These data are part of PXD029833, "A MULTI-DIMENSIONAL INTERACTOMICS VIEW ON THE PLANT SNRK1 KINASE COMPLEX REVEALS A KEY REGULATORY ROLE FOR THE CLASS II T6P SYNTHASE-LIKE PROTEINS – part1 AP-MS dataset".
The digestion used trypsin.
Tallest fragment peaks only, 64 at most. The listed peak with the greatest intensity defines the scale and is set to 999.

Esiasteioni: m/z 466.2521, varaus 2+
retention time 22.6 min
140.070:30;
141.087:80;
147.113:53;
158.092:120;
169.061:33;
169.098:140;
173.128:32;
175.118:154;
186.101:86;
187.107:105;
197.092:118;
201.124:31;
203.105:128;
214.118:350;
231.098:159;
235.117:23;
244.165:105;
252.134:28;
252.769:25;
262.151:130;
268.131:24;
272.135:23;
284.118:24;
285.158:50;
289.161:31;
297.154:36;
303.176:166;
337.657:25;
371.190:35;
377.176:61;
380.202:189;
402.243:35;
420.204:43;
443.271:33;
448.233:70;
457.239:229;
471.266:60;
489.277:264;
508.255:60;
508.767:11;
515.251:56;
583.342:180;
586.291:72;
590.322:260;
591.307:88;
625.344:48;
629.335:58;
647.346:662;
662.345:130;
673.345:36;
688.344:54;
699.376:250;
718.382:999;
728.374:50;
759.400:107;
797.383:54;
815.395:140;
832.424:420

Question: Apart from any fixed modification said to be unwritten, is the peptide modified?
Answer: Modifications to report: none.

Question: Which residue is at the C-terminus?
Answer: Arginine, symbol R.

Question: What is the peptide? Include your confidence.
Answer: VNAGTSLNR
ID confidence: 99%
Competing matches: none found

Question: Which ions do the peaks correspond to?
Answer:
y1-NH3: 158.092
internal-SL-CO: 173.128
y1: 175.118
b2-NH3: 197.092
internal-SL: 201.124
b2: 214.118
b3-NH3: 268.131
y2-NH3: 272.135
b3: 285.158
y2: 289.161
y3: 402.243
p-H2O++: 457.239
y4-H2O: 471.266
y4: 489.277
y5: 590.322
y6-H2O: 629.335
y6: 647.346
y7: 718.382
y8-NH3: 815.395
y8: 832.424

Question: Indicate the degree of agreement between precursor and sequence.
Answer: Computed m/z 466.2514, giving +1.5 ppm error.

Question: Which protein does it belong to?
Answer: Protein ESSENTIAL FOR POTEXVIRUS ACCUMULATION 1 (EXA1, Q9FMM3), residues 1530 to 1538; it is shared, with other genes numbering 4.